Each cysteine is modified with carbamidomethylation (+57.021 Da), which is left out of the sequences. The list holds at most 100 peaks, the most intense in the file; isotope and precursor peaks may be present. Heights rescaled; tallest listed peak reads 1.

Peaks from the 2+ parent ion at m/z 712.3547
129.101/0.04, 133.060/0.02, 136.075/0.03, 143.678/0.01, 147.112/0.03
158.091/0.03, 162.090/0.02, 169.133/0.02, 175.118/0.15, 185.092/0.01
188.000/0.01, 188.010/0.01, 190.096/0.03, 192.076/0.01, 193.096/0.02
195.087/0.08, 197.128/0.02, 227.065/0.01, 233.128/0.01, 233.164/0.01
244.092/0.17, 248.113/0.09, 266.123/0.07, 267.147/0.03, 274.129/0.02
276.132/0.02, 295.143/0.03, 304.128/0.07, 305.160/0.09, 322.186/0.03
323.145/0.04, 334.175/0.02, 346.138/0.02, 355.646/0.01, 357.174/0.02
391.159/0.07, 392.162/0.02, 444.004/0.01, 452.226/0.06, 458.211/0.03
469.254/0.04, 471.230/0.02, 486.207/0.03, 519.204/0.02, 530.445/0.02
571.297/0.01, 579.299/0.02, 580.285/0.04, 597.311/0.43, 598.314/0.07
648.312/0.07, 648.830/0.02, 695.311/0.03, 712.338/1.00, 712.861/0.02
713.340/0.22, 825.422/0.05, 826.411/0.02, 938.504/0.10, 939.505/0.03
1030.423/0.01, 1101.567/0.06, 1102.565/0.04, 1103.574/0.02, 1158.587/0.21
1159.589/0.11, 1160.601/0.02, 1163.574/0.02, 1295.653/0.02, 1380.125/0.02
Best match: GAHGYLIDQFFR
Conf.: firm
Other contenders: -
PTMs: none
Molecular formula: C67H94N18O17
Calculated monoisotopic mass: 1422.7044 Da
Mass error: -6.7 ppm
Share of listed intensity explained: 56%
Bond coverage: 9 of 11
Observed mass: 1422.695 Da
Residues whose order the peaks leave open: G1-A2, I7-D8
Peaks accounted for: {"175.118": "y(1)", "322.186": "y(2)", "469.254": "y(3)", "597.311": "y(4)", "825.422": "y(6)", "938.504": "y(7)", "1101.567": "y(8)", "1158.587": "y(9)", "1295.653": "y(10)", "266.123": "b(3)", "323.145": "b(4)", "486.207": "b(5)", "158.091": "y(1)-17", "305.160": "y(2)-17", "452.226": "y(3)-17", "579.299": "y(4)-18", "580.285": "y(4)-17", "695.311": "y(5)-17", "248.113": "b(3)-18", "458.211": "a(5)", "195.087": "HG internal", "244.092": "DQ internal", "267.147": "FF-28 internal", "276.132": "QF internal", "295.143": "FF internal", "334.175": "GYL internal", "357.174": "IDQ internal", "391.159": "DQF internal", "471.230": "HGYL internal", "136.075": "imm. Y", "392.162": "DQF internal iso1", "598.314": "y(4) iso1", "939.505": "y(7) iso1", "1102.565": "y(8) iso1", "1103.574": "y(8) iso2", "1159.589": "y(9) iso1", "1160.601": "y(9) iso2"}

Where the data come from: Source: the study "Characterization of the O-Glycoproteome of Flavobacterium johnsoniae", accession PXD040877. organism=Flavobacterium johnsoniae UW101. Proteins were cut into peptides with trypsin. Mass spectrometer used: Orbitrap Fusion Lumos.